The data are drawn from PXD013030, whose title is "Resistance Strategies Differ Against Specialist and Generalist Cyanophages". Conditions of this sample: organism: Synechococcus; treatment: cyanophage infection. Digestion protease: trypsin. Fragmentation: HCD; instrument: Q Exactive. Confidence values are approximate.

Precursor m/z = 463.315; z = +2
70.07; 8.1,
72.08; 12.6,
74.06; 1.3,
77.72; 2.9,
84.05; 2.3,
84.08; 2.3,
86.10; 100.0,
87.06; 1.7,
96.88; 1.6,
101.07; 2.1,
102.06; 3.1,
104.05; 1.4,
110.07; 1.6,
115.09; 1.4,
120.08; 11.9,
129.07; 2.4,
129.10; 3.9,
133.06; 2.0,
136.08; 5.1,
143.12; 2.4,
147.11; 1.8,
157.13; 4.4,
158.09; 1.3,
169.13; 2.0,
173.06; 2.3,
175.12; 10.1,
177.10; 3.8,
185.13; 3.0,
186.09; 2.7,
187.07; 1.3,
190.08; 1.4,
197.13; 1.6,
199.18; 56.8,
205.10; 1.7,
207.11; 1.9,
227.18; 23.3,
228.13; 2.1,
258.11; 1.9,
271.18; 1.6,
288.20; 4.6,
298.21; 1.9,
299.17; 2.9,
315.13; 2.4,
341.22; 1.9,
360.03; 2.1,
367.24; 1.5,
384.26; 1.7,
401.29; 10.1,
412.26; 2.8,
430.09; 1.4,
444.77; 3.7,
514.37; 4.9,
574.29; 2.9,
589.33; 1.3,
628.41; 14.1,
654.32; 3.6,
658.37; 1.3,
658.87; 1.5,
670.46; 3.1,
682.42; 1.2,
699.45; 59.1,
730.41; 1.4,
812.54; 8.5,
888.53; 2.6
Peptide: LLANILLR
How sure: 0.99
Could also be: none
Elemental formula: C43H80N12O10 | Explained intensity: 73% | Backbone bonds with an ion: 7 of 7
Assigned peaks: Imm-L/I at 86.10, Imm-N at 87.06, internal-LA-CO at 157.13, y1-NH3 at 158.09, y1 at 175.12, internal-LA at 185.13, internal-AN at 186.09, a2 at 199.18, b2 at 227.18, internal-NI at 228.13, y2-NH3 at 271.18, y2 at 288.20, b3 at 298.21, internal-LAN at 299.17, internal-NIL at 341.22, y3-NH3 at 384.26, y3 at 401.29, b4 at 412.26, y4 at 514.37, y5 at 628.41, y6-NH3 at 682.42, y6 at 699.45, y7 at 812.54